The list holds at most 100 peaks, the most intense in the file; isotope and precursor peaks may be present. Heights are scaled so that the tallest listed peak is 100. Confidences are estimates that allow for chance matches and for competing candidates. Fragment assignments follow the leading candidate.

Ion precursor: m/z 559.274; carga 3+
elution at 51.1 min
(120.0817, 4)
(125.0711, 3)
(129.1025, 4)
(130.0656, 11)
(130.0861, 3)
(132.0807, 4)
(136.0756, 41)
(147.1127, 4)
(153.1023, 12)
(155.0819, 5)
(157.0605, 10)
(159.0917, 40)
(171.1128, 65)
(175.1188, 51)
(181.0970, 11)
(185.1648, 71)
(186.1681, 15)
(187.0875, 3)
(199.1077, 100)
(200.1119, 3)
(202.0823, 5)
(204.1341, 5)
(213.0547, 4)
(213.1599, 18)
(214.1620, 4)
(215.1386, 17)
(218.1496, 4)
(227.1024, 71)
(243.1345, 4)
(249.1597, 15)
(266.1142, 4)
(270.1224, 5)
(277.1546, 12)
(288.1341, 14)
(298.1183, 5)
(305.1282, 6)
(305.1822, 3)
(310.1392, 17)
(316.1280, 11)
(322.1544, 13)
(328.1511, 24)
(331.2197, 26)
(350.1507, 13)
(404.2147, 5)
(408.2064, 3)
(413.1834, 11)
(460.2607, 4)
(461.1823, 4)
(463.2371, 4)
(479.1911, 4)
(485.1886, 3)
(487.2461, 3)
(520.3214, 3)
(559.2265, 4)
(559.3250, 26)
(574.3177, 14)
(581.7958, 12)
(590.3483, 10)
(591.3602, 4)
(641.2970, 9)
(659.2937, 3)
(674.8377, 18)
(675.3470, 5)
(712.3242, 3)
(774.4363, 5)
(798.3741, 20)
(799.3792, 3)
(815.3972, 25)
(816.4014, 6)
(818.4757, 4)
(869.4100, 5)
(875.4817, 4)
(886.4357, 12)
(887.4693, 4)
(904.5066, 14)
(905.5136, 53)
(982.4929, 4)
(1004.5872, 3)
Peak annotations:
* 175.1188 = y1
* 331.2197 = y2
* 460.2607 = y3
* 815.3972 = y6
* 408.2064 = y6^2
* 886.4357 = y7
* 581.7958 = y9^2
* 674.8377 = y10^2
* 199.1077 = b2
* 328.1511 = b3
* 798.3741 = y6-NH3
* 869.4100 = y7-NH3
* 982.4929 = y8-NH3
* 181.0970 = b2-H2O
* 310.1392 = b3-H2O
* 171.1128 = a2
* 227.1024 = internal-PE
* 249.1597 = internal-YL-CO
* 277.1546 = internal-YL
* 288.1341 = internal-EW-CO
* 298.1183 = internal-EW-H2O
* 316.1280 = internal-EW
* 322.1544 = internal-WY-CO
* 350.1507 = internal-WY
* 413.1834 = internal-PEW
* 461.1823 = internal-EWY-H2O
* 463.2371 = internal-WYL
* 479.1911 = internal-EWY
* 485.1886 = internal-PEEE
* 136.0756 = imm. Y
* 159.0917 = imm. W
* 200.1119 = b2 M+1
* 799.3792 = y6-NH3 M+1
* 816.4014 = y6 M+1
Possible sequences:
1. TPEWYLAPEEERR: 99%
Chemical formula: C75H110N20O24
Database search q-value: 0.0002
Neutral mass: 1674.800 Da
Order not fixed by the main ion series: T1-P2, Y5-L6, P8-E10

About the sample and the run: Material from Microbacterium sp. was analysed. Sample conditions: strain: HG3. Protease used: trypsin. MS instrument: Q Exactive HF.